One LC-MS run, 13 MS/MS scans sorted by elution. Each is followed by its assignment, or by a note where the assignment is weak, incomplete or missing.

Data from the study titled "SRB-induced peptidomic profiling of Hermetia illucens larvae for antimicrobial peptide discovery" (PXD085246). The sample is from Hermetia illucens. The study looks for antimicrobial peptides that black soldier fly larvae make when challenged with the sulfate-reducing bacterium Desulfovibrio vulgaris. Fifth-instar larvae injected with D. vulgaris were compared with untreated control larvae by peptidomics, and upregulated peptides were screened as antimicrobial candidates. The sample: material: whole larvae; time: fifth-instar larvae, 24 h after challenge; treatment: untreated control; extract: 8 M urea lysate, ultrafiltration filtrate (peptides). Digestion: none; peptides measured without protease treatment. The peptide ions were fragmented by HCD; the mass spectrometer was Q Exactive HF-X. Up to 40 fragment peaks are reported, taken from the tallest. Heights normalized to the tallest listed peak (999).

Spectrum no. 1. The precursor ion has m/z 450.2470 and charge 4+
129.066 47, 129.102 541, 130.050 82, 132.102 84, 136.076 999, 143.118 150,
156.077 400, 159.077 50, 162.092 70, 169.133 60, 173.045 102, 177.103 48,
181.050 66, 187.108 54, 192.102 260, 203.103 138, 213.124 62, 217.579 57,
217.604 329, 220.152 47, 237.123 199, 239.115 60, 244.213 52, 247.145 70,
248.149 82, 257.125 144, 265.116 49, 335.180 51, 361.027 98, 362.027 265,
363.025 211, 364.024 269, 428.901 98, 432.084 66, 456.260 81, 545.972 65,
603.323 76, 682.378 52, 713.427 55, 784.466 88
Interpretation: YTGIKTKAQGFFAKTH
Estimated probability: 90%
Modified residues: none
Observed mass: 1796.959 Da
Matched peaks:
129.066 47 <y2^2>, 129.102 541 <unknown>, 130.050 82 <unknown>, 132.102 84 <unknown>, 136.076 999 <imm. Y>, 143.118 150 <unknown>,
156.077 400 <y1>, 159.077 50 <unknown>, 162.092 70 <unknown>, 169.133 60 <unknown>, 173.045 102 <unknown>, 177.103 48 <unknown>,
181.050 66 <unknown>, 187.108 54 <unknown>, 192.102 260 <unknown>, 203.103 138 <unknown>, 213.124 62 <unknown>, 217.579 57 <unknown>,
217.604 329 <unknown>, 220.152 47 <unknown>, 237.123 199 <a2>, 239.115 60 <y2-H2O>, 244.213 52 <unknown>, 247.145 70 <unknown>,
248.149 82 <unknown>, 257.125 144 <y2>, 265.116 49 <b2>, 335.180 51 <unknown>, 361.027 98 <unknown>, 362.027 265 <unknown>,
363.025 211 <unknown>, 364.024 269 <unknown>, 428.901 98 <unknown>, 432.084 66 <unknown>, 456.260 81 <y4>, 545.972 65 <unknown>,
603.323 76 <y5>, 682.378 52 <y12^2>, 713.427 55 <unknown>, 784.466 88 <unknown>

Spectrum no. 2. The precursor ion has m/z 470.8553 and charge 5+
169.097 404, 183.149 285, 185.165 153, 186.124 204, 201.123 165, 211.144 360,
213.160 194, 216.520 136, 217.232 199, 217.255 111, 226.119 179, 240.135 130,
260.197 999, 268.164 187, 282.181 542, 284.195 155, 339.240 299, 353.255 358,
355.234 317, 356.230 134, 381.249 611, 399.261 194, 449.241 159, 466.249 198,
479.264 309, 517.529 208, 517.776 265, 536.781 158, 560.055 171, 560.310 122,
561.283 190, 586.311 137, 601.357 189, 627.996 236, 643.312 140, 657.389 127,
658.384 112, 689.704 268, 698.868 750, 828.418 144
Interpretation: (+42.01)-AAVGKDIEKPQVDSSTTHRIR
Estimated probability: 90%
Modified residues: acetylation on the N-terminus
Observed mass: 2349.240 Da
Matched peaks:
169.097 404 <unknown>, 183.149 285 <unknown>, 185.165 153 <unknown>, 186.124 204 <unknown>, 201.123 165 <unknown>, 211.144 360 <unknown>,
213.160 194 <unknown>, 216.520 136 <unknown>, 217.232 199 <unknown>, 217.255 111 <unknown>, 226.119 179 <unknown>, 240.135 130 <unknown>,
260.197 999 <unknown>, 268.164 187 <unknown>, 282.181 542 <unknown>, 284.195 155 <unknown>, 339.240 299 <unknown>, 353.255 358 <unknown>,
355.234 317 <unknown>, 356.230 134 <int(AVGK)>, 381.249 611 <unknown>, 399.261 194 <unknown>, 449.241 159 <unknown>, 466.249 198 <y12^3>,
479.264 309 <y8^2>, 517.529 208 <unknown>, 517.776 265 <b10-NH3^2>, 536.781 158 <y9^2>, 560.055 171 <unknown>, 560.310 122 <unknown>,
561.283 190 <unknown>, 586.311 137 <y10^2>, 601.357 189 <unknown>, 627.996 236 <y16^3>, 643.312 140 <unknown>, 657.389 127 <unknown>,
658.384 112 <unknown>, 689.704 268 <y18^3>, 698.868 750 <y12^2>, 828.418 144 <unknown>

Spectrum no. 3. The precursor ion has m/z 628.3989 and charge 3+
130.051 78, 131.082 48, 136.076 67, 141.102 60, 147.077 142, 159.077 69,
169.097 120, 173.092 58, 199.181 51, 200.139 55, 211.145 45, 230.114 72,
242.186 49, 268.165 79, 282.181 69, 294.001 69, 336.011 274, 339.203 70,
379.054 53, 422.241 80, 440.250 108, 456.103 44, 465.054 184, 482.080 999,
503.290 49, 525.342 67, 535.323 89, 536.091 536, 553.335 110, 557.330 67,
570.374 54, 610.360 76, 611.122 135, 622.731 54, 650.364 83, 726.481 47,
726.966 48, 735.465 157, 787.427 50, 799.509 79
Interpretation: ATLKAISIRLKSVKNIQ
Estimated probability: 90%
Modified residues: none
Observed mass: 1882.175 Da
Matched peaks:
130.051 78 <y1-NH3>, 131.082 48 <unknown>, 136.076 67 <unknown>, 141.102 60 <unknown>, 147.077 142 <y1>, 159.077 69 <unknown>,
169.097 120 <unknown>, 173.092 58 <b2>, 199.181 51 <unknown>, 200.139 55 <unknown>, 211.145 45 <unknown>, 230.114 72 <unknown>,
242.186 49 <unknown>, 268.165 79 <b3-H2O>, 282.181 69 <unknown>, 294.001 69 <unknown>, 336.011 274 <unknown>, 339.203 70 <unknown>,
379.054 53 <unknown>, 422.241 80 <unknown>, 440.250 108 <unknown>, 456.103 44 <unknown>, 465.054 184 <unknown>, 482.080 999 <unknown>,
503.290 49 <unknown>, 525.342 67 <b10-H2O^2>, 535.323 89 <unknown>, 536.091 536 <unknown>, 553.335 110 <unknown>, 557.330 67 <unknown>,
570.374 54 <unknown>, 610.360 76 <unknown>, 611.122 135 <unknown>, 622.731 54 <precursor-NH3^3>, 650.364 83 <unknown>, 726.481 47 <unknown>,
726.966 48 <unknown>, 735.465 157 <y13^2>, 787.427 50 <unknown>, 799.509 79 <y14^2>

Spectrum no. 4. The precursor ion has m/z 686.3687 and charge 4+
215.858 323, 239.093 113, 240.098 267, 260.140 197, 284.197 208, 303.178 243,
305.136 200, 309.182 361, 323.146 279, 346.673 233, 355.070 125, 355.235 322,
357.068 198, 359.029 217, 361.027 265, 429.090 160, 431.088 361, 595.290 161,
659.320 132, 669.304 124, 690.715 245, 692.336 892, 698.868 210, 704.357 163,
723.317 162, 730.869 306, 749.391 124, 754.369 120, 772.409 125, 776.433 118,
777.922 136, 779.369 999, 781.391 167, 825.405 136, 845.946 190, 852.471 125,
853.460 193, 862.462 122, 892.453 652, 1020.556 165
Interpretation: GQHFGNLAKVHGIVTYKLSPYEQR
Estimated probability: 90%
Modified residues: none
Observed mass: 2741.446 Da
Matched peaks:
215.858 323 <unknown>, 239.093 113 <unknown>, 240.098 267 <unknown>, 260.140 197 <unknown>, 284.197 208 <unknown>, 303.178 243 <y2>,
305.136 200 <b3-H2O>, 309.182 361 <unknown>, 323.146 279 <b3>, 346.673 233 <y5^2>, 355.070 125 <unknown>, 355.235 322 <unknown>,
357.068 198 <unknown>, 359.029 217 <unknown>, 361.027 265 <unknown>, 429.090 160 <unknown>, 431.088 361 <unknown>, 595.290 161 <y4>,
659.320 132 <unknown>, 669.304 124 <unknown>, 690.715 245 <unknown>, 692.336 892 <y5>, 698.868 210 <unknown>, 704.357 163 <unknown>,
723.317 162 <unknown>, 730.869 306 <unknown>, 749.391 124 <unknown>, 754.369 120 <b7>, 772.409 125 <unknown>, 776.433 118 <unknown>,
777.922 136 <unknown>, 779.369 999 <y6>, 781.391 167 <unknown>, 825.405 136 <b8>, 845.946 190 <y14^2>, 852.471 125 <unknown>,
853.460 193 <b16-NH3^2>, 862.462 122 <unknown>, 892.453 652 <y7>, 1020.556 165 <y8>

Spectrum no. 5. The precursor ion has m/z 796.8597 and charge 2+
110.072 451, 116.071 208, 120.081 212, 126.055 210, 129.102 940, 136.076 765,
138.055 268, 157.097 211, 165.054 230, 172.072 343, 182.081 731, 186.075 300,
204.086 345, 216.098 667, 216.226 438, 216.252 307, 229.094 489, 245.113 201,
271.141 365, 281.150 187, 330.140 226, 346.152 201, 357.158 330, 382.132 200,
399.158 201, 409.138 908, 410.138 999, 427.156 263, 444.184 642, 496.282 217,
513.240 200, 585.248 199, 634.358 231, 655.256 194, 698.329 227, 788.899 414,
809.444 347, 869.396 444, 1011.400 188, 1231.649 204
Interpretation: TNNNPMQNNLNGVY
Estimated probability: 90%
Modified residues: none
Observed mass: 1591.705 Da
Matched peaks:
110.072 451 <unknown>, 116.071 208 <unknown>, 120.081 212 <unknown>, 126.055 210 <unknown>, 129.102 940 <unknown>, 136.076 765 <imm. Y>,
138.055 268 <unknown>, 157.097 211 <unknown>, 165.054 230 <unknown>, 172.072 343 <unknown>, 182.081 731 <y1>, 186.075 300 <unknown>,
204.086 345 <unknown>, 216.098 667 <b2>, 216.226 438 <unknown>, 216.252 307 <unknown>, 229.094 489 <unknown>, 245.113 201 <unknown>,
271.141 365 <int(NGV)>, 281.150 187 <y2>, 330.140 226 <b3>, 346.152 201 <unknown>, 357.158 330 <int(PMQ)>, 382.132 200 <unknown>,
399.158 201 <unknown>, 409.138 908 <unknown>, 410.138 999 <unknown>, 427.156 263 <b4-NH3>, 444.184 642 <b4>, 496.282 217 <unknown>,
513.240 200 <unknown>, 585.248 199 <int(PMQNN)>, 634.358 231 <unknown>, 655.256 194 <b6-NH3>, 698.329 227 <int(PMQNNL)>, 788.899 414 <unknown>,
809.444 347 <unknown>, 869.396 444 <unknown>, 1011.400 188 <b9-NH3>, 1231.649 204 <unknown>

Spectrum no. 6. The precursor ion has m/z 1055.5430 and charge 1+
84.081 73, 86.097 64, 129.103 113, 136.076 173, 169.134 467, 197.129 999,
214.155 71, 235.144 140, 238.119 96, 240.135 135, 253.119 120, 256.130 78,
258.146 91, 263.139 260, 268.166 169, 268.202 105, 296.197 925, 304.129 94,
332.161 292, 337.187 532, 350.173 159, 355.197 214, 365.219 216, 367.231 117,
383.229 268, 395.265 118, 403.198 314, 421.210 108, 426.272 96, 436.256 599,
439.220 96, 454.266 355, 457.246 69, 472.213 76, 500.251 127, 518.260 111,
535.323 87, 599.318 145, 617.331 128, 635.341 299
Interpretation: VYSAPVVSAY
Estimated probability: 99%
Modified residues: none
Observed mass: 1054.536 Da
Matched peaks:
84.081 73 <unknown>, 86.097 64 <unknown>, 129.103 113 <unknown>, 136.076 173 <imm. Y>, 169.134 467 <unknown>, 197.129 999 <unknown>,
214.155 71 <unknown>, 235.144 140 <a2>, 238.119 96 <int(SAP-H2O)>, 240.135 135 <int(VSA-H2O)>, 253.119 120 <y2>, 256.130 78 <int(SAP)>,
258.146 91 <int(VSA)>, 263.139 260 <b2>, 268.166 169 <int(APV)>, 268.202 105 <unknown>, 296.197 925 <int(PVV)>, 304.129 94 <unknown>,
332.161 292 <unknown>, 337.187 532 <unknown>, 350.173 159 <b3>, 355.197 214 <int(SAPV)>, 365.219 216 <unknown>, 367.231 117 <unknown>,
383.229 268 <int(PVVS)>, 395.265 118 <unknown>, 403.198 314 <unknown>, 421.210 108 <b4>, 426.272 96 <unknown>, 436.256 599 <unknown>,
439.220 96 <y4>, 454.266 355 <int(PVVSA)>, 457.246 69 <unknown>, 472.213 76 <unknown>, 500.251 127 <b5-H2O>, 518.260 111 <b5>,
535.323 87 <unknown>, 599.318 145 <b6-H2O>, 617.331 128 <b6>, 635.341 299 <y6>

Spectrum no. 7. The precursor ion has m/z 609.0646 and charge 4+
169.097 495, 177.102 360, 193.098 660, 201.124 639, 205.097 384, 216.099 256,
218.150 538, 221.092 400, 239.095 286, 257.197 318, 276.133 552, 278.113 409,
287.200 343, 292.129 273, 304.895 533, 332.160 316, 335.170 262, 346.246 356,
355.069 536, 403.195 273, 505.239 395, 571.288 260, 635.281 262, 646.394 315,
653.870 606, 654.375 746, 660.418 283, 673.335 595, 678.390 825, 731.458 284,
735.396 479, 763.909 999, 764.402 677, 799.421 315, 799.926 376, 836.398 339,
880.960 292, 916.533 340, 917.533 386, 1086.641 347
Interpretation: SAGFAAPAYAGYGYGLNAAWKKKA
Estimated probability: 99%
Modified residues: none
Observed mass: 2432.229 Da
Matched peaks:
169.097 495 <int(AP)>, 177.102 360 <int(GF-CO)>, 193.098 660 <int(GY-CO)>, 201.124 639 <y2-NH3>, 205.097 384 <int(GF)>, 216.099 256 <b3>,
218.150 538 <y2>, 221.092 400 <int(GY)>, 239.095 286 <unknown>, 257.197 318 <int(KK)>, 276.133 552 <int(AGF)>, 278.113 409 <int(GYG)>,
287.200 343 <unknown>, 292.129 273 <int(YAG)>, 304.895 533 <unknown>, 332.160 316 <int(PAY)>, 335.170 262 <unknown>, 346.246 356 <y3>,
355.069 536 <unknown>, 403.195 273 <int(APAY)>, 505.239 395 <b6>, 571.288 260 <unknown>, 635.281 262 <unknown>, 646.394 315 <unknown>,
653.870 606 <y12^2>, 654.375 746 <y12^2 M+1>, 660.418 283 <y5>, 673.335 595 <b8>, 678.390 825 <unknown>, 731.458 284 <y6>,
735.396 479 <y13^2>, 763.909 999 <y14^2>, 764.402 677 <unknown>, 799.421 315 <y15^2>, 799.926 376 <y15^2 M+1>, 836.398 339 <b9>,
880.960 292 <y16^2>, 916.533 340 <y8>, 917.533 386 <y8 M+1>, 1086.641 347 <y10>

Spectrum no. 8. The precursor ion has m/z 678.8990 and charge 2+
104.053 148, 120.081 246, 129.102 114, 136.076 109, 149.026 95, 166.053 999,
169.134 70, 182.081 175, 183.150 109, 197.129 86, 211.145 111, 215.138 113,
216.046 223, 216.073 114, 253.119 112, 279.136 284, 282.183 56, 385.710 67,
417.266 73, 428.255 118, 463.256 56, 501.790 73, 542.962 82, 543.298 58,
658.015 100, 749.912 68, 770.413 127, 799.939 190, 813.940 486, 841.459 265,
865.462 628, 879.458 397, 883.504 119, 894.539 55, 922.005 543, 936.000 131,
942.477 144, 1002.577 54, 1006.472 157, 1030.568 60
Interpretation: SAPVVAKAVAPLAY
Estimated probability: 60%
Runners-up: something else 40%
Observed mass: 1355.783 Da
Matched peaks:
104.053 148 <unknown>, 120.081 246 <unknown>, 129.102 114 <unknown>, 136.076 109 <imm. Y>, 149.026 95 <unknown>, 166.053 999 <unknown>,
169.134 70 <unknown>, 182.081 175 <y1>, 183.150 109 <unknown>, 197.129 86 <unknown>, 211.145 111 <unknown>, 215.138 113 <unknown>,
216.046 223 <unknown>, 216.073 114 <unknown>, 253.119 112 <y2>, 279.136 284 <unknown>, 282.183 56 <unknown>, 385.710 67 <unknown>,
417.266 73 <unknown>, 428.255 118 <unknown>, 463.256 56 <y4>, 501.790 73 <unknown>, 542.962 82 <unknown>, 543.298 58 <unknown>,
658.015 100 <unknown>, 749.912 68 <unknown>, 770.413 127 <unknown>, 799.939 190 <unknown>, 813.940 486 <unknown>, 841.459 265 <unknown>,
865.462 628 <unknown>, 879.458 397 <unknown>, 883.504 119 <unknown>, 894.539 55 <b10>, 922.005 543 <unknown>, 936.000 131 <unknown>,
942.477 144 <unknown>, 1002.577 54 <unknown>, 1006.472 157 <unknown>, 1030.568 60 <unknown>

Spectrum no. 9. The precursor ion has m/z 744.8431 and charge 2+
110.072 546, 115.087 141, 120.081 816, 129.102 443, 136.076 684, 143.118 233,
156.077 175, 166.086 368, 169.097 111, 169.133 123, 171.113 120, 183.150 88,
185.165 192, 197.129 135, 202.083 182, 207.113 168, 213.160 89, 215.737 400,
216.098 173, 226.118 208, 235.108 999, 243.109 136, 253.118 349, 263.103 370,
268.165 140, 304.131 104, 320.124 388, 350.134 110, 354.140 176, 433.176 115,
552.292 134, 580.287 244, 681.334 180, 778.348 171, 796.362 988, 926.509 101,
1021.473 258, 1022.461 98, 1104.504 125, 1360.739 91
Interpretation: (-17.03)-QLAFHTDPQTNSF
Estimated probability: 99%
Modified residues: cyclisation to pyroglutamate on the N-terminus
Observed mass: 1487.672 Da
Matched peaks:
110.072 546 <imm. H>, 115.087 141 <unknown>, 120.081 816 <imm. F>, 129.102 443 <unknown>, 136.076 684 <unknown>, 143.118 233 <unknown>,
156.077 175 <unknown>, 166.086 368 <y1>, 169.097 111 <unknown>, 169.133 123 <unknown>, 171.113 120 <unknown>, 183.150 88 <unknown>,
185.165 192 <unknown>, 197.129 135 <a2>, 202.083 182 <int(NS)>, 207.113 168 <b2-H2O>, 213.160 89 <unknown>, 215.737 400 <unknown>,
216.098 173 <int(TN)>, 226.118 208 <int(PQ)>, 235.108 999 <y2-H2O>, 243.109 136 <unknown>, 253.118 349 <y2>, 263.103 370 <unknown>,
268.165 140 <a3>, 304.131 104 <unknown>, 320.124 388 <unknown>, 350.134 110 <y3-NH3>, 354.140 176 <int(HTD)>, 433.176 115 <unknown>,
552.292 134 <a5>, 580.287 244 <b5>, 681.334 180 <b6>, 778.348 171 <b7-H2O>, 796.362 988 <b7>, 926.509 101 <unknown>,
1021.473 258 <b9>, 1022.461 98 <unknown>, 1104.504 125 <b10-H2O>, 1360.739 91 <unknown>

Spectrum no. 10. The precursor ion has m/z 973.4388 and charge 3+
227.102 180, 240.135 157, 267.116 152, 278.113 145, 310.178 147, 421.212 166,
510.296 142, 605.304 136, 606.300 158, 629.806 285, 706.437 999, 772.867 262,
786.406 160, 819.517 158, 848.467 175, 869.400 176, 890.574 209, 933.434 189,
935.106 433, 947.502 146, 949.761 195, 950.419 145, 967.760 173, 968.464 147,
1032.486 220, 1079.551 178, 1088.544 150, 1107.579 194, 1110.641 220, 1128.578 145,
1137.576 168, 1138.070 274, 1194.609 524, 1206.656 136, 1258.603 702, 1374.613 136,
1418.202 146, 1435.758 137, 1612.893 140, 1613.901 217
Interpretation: MYKPDSFYTSYNYPEVM(+15.99)FESIYK
Estimated probability: 90%
Modified residues: oxidation on M17
Observed mass: 2917.295 Da
Matched peaks:
227.102 180 <unknown>, 240.135 157 <unknown>, 267.116 152 <a2>, 278.113 145 <unknown>, 310.178 147 <y2>, 421.212 166 <unknown>,
510.296 142 <y4>, 605.304 136 <unknown>, 606.300 158 <unknown>, 629.806 285 <y10^2>, 706.437 999 <unknown>, 772.867 262 <unknown>,
786.406 160 <y6>, 819.517 158 <unknown>, 848.467 175 <unknown>, 869.400 176 <b7>, 890.574 209 <unknown>, 933.434 189 <y7>,
935.106 433 <unknown>, 947.502 146 <unknown>, 949.761 195 <unknown>, 950.419 145 <unknown>, 967.760 173 <precursor-NH3^3>, 968.464 147 <unknown>,
1032.486 220 <unknown>, 1079.551 178 <unknown>, 1088.544 150 <unknown>, 1107.579 194 <unknown>, 1110.641 220 <unknown>, 1128.578 145 <unknown>,
1137.576 168 <unknown>, 1138.070 274 <unknown>, 1194.609 524 <y10-CH4SO>, 1206.656 136 <unknown>, 1258.603 702 <y10>, 1374.613 136 <unknown>,
1418.202 146 <unknown>, 1435.758 137 <unknown>, 1612.893 140 <unknown>, 1613.901 217 <unknown>

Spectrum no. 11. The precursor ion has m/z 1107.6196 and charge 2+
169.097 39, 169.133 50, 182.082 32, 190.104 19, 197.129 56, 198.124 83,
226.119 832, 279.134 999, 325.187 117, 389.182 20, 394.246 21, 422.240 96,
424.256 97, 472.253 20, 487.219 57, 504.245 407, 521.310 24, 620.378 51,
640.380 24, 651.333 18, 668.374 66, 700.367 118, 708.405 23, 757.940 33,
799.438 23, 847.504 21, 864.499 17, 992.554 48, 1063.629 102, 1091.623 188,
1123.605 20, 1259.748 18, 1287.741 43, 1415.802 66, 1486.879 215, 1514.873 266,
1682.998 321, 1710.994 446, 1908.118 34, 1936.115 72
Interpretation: TVDRPVPVQVPVQVPVPQPY
Estimated probability: 99%
Modified residues: none
Observed mass: 2213.225 Da
Matched peaks:
169.097 39 <unknown>, 169.133 50 <int(PV-CO)>, 182.082 32 <y1>, 190.104 19 <unknown>, 197.129 56 <int(PV)>, 198.124 83 <int(PQ-CO)>,
226.119 832 <int(PQ)>, 279.134 999 <y2>, 325.187 117 <int(PVQ)>, 389.182 20 <y3-H2O>, 394.246 21 <unknown>, 422.240 96 <int(PVPQ)>,
424.256 97 <int(VPVQ)>, 472.253 20 <b4>, 487.219 57 <y4-NH3>, 504.245 407 <y4>, 521.310 24 <int(PVPVQ)>, 620.378 51 <int(PVPVQV)>,
640.380 24 <a6>, 651.333 18 <unknown>, 668.374 66 <b6>, 700.367 118 <y6>, 708.405 23 <b13^2>, 757.940 33 <b14^2>,
799.438 23 <y7>, 847.504 21 <unknown>, 864.499 17 <b8>, 992.554 48 <b9>, 1063.629 102 <a10>, 1091.623 188 <b10>,
1123.605 20 <unknown>, 1259.748 18 <a12>, 1287.741 43 <b12>, 1415.802 66 <b13>, 1486.879 215 <a14>, 1514.873 266 <b14>,
1682.998 321 <a16>, 1710.994 446 <b16>, 1908.118 34 <a18>, 1936.115 72 <b18>

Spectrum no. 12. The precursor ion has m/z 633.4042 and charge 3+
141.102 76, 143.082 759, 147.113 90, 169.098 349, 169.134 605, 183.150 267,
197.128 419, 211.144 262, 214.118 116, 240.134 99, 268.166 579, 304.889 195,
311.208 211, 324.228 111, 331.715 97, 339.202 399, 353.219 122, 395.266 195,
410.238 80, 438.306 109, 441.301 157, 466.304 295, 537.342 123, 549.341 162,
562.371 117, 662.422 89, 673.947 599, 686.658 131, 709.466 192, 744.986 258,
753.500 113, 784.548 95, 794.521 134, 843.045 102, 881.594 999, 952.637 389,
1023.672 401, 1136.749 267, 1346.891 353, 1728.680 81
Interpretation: AAAPVAAPILAAPAARLLLK
Estimated probability: 99%
Modified residues: none
Observed mass: 1897.191 Da
Matched peaks:
141.102 76 <int(AP-CO)>, 143.082 759 <b2>, 147.113 90 <y1>, 169.098 349 <int(AP)>, 169.134 605 <int(PV-CO)>, 183.150 267 <int(PI-CO)>,
197.128 419 <int(PV)>, 211.144 262 <int(PI)>, 214.118 116 <b3>, 240.134 99 <int(AAP)>, 268.166 579 <int(APV)>, 304.889 195 <unknown>,
311.208 211 <unknown>, 324.228 111 <int(PIL)>, 331.715 97 <unknown>, 339.202 399 <int(AAPV)>, 353.219 122 <int(AAPI)>, 395.266 195 <int(APIL)>,
410.238 80 <b5>, 438.306 109 <unknown>, 441.301 157 <y8^2>, 466.304 295 <int(PILAA)>, 537.342 123 <unknown>, 549.341 162 <int(PVAAPI)>,
562.371 117 <y17^3>, 662.422 89 <unknown>, 673.947 599 <y13^2>, 686.658 131 <unknown>, 709.466 192 <y14^2>, 744.986 258 <y15^2>,
753.500 113 <unknown>, 784.548 95 <y7>, 794.521 134 <y16^2>, 843.045 102 <y17^2>, 881.594 999 <y8>, 952.637 389 <y9>,
1023.672 401 <y10>, 1136.749 267 <y11>, 1346.891 353 <y13>, 1728.680 81 <unknown>

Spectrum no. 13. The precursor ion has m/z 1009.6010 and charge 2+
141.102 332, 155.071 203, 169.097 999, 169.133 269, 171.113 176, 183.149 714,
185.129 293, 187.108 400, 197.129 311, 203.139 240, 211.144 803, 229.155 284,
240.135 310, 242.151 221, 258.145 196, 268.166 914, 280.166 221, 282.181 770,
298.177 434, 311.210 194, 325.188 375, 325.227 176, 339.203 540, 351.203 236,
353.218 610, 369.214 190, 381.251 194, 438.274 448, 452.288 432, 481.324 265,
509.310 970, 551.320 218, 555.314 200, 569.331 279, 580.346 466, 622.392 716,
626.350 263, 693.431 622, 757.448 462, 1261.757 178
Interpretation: IAPAVGIAPLGTLSPLSSGLAL
Estimated probability: 90%
Modified residues: none
Observed mass: 2017.187 Da
Matched peaks:
141.102 332 <unknown>, 155.071 203 <unknown>, 169.097 999 <unknown>, 169.133 269 <unknown>, 171.113 176 <unknown>, 183.149 714 <unknown>,
185.129 293 <b2>, 187.108 400 <unknown>, 197.129 311 <unknown>, 203.139 240 <y2>, 211.144 803 <unknown>, 229.155 284 <unknown>,
240.135 310 <int(APA)>, 242.151 221 <int(GIA)>, 258.145 196 <int(SGL)>, 268.166 914 <int(PAV)>, 280.166 221 <int(LSP-H2O)>, 282.181 770 <b3>,
298.177 434 <int(LSP)>, 311.210 194 <unknown>, 325.188 375 <int(PAVG)>, 325.227 176 <a4>, 339.203 540 <int(APAV)>, 351.203 236 <unknown>,
353.218 610 <b4>, 369.214 190 <int(PLGT)>, 381.251 194 <unknown>, 438.274 448 <int(PAVGI)>, 452.288 432 <b5>, 481.324 265 <unknown>,
509.310 970 <b6>, 551.320 218 <unknown>, 555.314 200 <int(PLSSGL)>, 569.331 279 <int(PLGTLS)>, 580.346 466 <unknown>, 622.392 716 <b7>,
626.350 263 <unknown>, 693.431 622 <b8>, 757.448 462 <y8>, 1261.757 178 <b14>